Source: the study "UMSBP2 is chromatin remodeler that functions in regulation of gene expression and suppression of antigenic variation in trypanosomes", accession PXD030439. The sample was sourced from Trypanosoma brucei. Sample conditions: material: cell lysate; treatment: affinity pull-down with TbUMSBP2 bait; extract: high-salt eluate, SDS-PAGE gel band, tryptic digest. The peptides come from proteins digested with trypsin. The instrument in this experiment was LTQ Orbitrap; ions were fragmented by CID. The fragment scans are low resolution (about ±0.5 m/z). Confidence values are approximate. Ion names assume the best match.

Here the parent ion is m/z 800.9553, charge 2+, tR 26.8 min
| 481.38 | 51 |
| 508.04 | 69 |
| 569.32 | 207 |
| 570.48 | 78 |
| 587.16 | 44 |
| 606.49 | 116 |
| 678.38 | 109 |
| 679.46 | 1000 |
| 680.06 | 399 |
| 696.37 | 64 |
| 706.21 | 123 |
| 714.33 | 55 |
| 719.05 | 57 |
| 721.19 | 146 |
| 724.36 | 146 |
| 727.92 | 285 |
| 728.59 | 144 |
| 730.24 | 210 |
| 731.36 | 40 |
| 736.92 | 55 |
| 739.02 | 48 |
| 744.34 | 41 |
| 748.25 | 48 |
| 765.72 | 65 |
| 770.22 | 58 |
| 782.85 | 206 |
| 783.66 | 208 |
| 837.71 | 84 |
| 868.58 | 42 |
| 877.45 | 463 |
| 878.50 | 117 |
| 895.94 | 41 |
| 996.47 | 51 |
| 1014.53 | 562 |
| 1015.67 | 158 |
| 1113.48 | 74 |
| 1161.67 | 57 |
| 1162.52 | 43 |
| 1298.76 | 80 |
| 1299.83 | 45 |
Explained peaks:
ion	m/z
b6-H2O	569.32
b6-H2O isotope	570.48
b6	587.16
b13 2+	678.38
y12 2+	679.46
a7	696.37
b7-H2O	706.21
b7	724.36
b14 2+	727.92
y13 2+	730.24
y8	877.45
y8 isotope	878.50
y9-H2O	996.47
y9	1014.53
y9 isotope	1015.67
y10	1113.48
b11	1161.67
b11 isotope	1162.52
b12	1298.76
b12 isotope	1299.83
Putative peptide: AATPFVHPLQVHGVK
How sure: confident, 99%
Lower-ranked matches: none found
Mods: none
Chemical formula: C75H117N21O18
Error: +4.7 ppm
Bond coverage: 9 of 14
Source protein: Paraflagellar rod component, putative (Tb11.01.5100, Q382I7)
Species: Trypanosoma brucei